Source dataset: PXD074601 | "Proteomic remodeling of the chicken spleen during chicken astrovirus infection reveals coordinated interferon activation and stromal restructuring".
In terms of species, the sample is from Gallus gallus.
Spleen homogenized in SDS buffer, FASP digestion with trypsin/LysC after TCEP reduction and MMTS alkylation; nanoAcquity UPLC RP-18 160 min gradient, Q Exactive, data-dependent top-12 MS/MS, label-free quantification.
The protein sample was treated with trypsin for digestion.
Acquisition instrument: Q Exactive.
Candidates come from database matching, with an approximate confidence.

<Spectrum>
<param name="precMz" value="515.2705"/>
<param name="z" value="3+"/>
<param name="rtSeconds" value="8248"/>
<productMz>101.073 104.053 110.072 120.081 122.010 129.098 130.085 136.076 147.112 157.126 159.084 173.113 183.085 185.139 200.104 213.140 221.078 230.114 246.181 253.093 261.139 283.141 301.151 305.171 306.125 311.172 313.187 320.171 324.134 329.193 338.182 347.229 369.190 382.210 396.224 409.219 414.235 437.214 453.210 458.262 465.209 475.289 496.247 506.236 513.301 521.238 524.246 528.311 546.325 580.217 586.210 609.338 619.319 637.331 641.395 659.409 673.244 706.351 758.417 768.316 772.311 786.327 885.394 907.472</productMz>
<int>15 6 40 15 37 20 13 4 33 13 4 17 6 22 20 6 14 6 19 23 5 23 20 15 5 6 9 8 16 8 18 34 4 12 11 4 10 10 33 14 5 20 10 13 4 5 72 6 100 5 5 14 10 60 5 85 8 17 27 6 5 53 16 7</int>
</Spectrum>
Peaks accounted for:
y1 +K 147.112
y2 +V 246.181
y3 +T 347.229
y4 +Q 475.289
y5 +A 546.325
y6 +L 659.409
y8 +C[Methylthio]V 907.472
b3 +SLH 338.182
b4 +D 453.210
b5 +A 524.246
b6 +L 637.331
b7 +C[Methylthio] 786.327
b8 +V 885.394
y1-NH3 130.085
y4-NH3 458.262
y5-H2O 528.311
y6-H2O 641.395
b3-H2O 320.171
b5-H2O 506.236
b6-H2O 619.319
b7-H2O 768.316
a6 609.338
internal AQ 200.104
internal QT 230.114
internal HD 253.093
internal AQT-H2O 283.141
internal AQT 301.151
internal LAQ 313.187
internal LAQT 414.235
internal LHDA 437.214
immonium H 110.072
Call: SLHDALC[Methylthio]VLAQTVK
Est. probability: 99%
PTMs: methylthio (MMTS) blocking on C7; Precursor mass error: -0.1 ppm; Intensity explained: 69%; From protein: T-complex protein 1 subunit beta (CCT2, A0A8V0YCP2); Measured neutral mass: 1542.790 Da; Stretches of unproven order: S1-H3